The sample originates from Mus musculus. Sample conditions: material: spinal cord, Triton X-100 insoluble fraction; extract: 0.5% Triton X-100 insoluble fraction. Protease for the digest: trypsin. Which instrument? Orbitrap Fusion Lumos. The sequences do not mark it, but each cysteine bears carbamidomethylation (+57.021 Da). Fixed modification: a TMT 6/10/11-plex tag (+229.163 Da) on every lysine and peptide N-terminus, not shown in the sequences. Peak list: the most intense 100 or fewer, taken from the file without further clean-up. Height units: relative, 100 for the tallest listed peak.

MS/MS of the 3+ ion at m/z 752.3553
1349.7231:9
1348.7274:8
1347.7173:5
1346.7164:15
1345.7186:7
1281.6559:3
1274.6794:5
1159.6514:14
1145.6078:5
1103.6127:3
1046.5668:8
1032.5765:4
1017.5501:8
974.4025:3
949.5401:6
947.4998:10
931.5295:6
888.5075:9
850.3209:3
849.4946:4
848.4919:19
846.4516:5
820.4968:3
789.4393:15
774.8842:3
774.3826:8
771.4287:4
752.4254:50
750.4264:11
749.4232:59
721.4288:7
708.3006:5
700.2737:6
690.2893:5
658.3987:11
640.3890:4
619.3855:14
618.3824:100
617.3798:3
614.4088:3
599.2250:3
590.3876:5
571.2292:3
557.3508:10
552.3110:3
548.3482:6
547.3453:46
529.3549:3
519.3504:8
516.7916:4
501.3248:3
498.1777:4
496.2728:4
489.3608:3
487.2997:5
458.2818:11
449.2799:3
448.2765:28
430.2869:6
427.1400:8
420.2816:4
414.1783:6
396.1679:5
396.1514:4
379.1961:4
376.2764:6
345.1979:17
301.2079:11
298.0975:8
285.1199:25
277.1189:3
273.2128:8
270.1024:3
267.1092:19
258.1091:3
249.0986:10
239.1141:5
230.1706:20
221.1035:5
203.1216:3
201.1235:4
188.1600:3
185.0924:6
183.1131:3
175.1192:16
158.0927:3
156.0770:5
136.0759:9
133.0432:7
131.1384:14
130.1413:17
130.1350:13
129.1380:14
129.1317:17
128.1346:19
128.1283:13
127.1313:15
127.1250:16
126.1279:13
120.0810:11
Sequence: AFVAMVTTACHEFFEHE - 99%
Mods: only the fixed ones; Formula: C99[13C]4H148N23[15N]O29S2; Mass error: +2.2 ppm; Share of listed intensity explained: 65%; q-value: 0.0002; Protein: Protein S100-B (S100b, P50114); Protein positions: 76-92; Stretches of unproven order: T8-C10, H11-E12, F13-E15, H16-E17
Fragment annotation: 285.1199 -> y_2 | 708.3006 -> y_5 | 974.4025 -> y_7 | 301.2079 -> b_1 | 448.2765 -> b_2 | 547.3453 -> b_3 | 618.3824 -> b_4 | 749.4232 -> b_5 | 848.4919 -> b_6 | 949.5401 -> b_7 | 1281.6559 -> b_10 | 774.3826 -> b_12++ | 267.1092 -> y_2-H2O | 396.1514 -> y_3-H2O | 690.2893 -> y_5-H2O | 931.5295 -> b_7-H2O | 1032.5765 -> b_8-H2O | 1103.6127 -> b_9-H2O | 273.2128 -> a_1 | 420.2816 -> a_2 | 519.3504 -> a_3 | 590.3876 -> a_4 | 721.4288 -> a_5 | 820.4968 -> a_6 | 183.1131 -> VT-H2O internal | 201.1235 -> VT internal | 270.1024 -> CH-CO internal | 277.1189 -> EF internal | 298.0975 -> CH internal | 396.1679 -> HEF-H2O internal | 414.1783 -> HEF internal | 427.1400 -> CHE internal | 498.1777 -> ACHE internal | 120.0810 -> imm(F) | 133.0432 -> imm(C(cam)) | 230.1706 -> intact tag | 126.1279 -> reporter | 127.1250 -> reporter | 127.1313 -> reporter | 128.1283 -> reporter | 128.1346 -> reporter | 129.1317 -> reporter | 129.1380 -> reporter | 130.1350 -> reporter | 130.1413 -> reporter | 131.1384 -> reporter | 449.2799 -> b_2 isotope | 548.3482 -> b_3 isotope | 619.3855 -> b_4 isotope | 750.4264 -> b_5 isotope | 774.8842 -> b_12++ isotope | 849.4946 -> b_6 isotope